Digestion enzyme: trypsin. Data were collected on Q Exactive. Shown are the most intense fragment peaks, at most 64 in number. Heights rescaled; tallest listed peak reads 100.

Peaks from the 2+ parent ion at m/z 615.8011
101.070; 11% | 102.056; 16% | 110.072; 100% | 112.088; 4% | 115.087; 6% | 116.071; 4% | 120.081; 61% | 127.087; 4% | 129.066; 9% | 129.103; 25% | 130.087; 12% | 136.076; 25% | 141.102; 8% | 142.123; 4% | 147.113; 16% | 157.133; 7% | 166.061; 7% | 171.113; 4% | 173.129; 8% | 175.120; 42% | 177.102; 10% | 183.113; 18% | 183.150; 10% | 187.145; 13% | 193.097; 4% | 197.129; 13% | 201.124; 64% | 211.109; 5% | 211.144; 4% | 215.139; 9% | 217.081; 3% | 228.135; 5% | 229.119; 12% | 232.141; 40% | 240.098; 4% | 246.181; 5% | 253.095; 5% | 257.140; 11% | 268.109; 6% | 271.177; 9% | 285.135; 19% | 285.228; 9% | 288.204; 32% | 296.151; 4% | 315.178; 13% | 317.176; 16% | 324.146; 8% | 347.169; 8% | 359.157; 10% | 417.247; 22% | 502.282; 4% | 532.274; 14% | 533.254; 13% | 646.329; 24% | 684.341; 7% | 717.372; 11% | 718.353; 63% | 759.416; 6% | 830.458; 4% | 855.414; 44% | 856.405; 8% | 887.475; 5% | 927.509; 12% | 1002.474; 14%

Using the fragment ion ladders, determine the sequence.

The neutral mass of the precursor (m/z 615.8011, 2+) is 1229.588 Da.

The y-ion series, read from the C-terminus, with a start of 19.018 (water plus a proton):
y1 175.120: +156.102 = R
y2 288.204: +113.084 = L/I
y3 417.247: +129.043 = E
y4 532.274: +115.027 = D
y5 718.353: +186.079 = W
y6 855.414: +137.061 = H
y7 1002.474: +147.060 = F
The whole peptide (MH+) lies 228.12 above the last y ion, matching a gap, perhaps D + L/I, or E + V

Partial sequence: {228.12}FHWDELR. Mass does not tell L from I, so L stands for either.

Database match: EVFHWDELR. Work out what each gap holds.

228.12 Da is EV, whose residues add up to 228.111.
Whole peptide: calculated 1229.583 Da, measured 1229.588.

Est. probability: 99%
Fragment matches: 110.072 immonium H, 201.124 a2, 718.353 y5, 120.081 immonium F, 855.414 y6, 175.120 y1, 288.204 y2, 417.247 y3, 285.135 int FH, 102.056 a1, 532.274 y4, 1002.474 y7, 229.119 b2, 257.140 int FH-CO, 271.177 y2-NH3, 324.146 int HW, 211.109 b2-H2O, 296.151 int HW-CO, 112.088 immonium R-NH3
Likely also present: ITEQIIWDGR (2+, m/z 615.83): 215.139 b2, 232.141 y2, 347.169 y3, 646.329 y5, 759.416 y6, 887.475 y7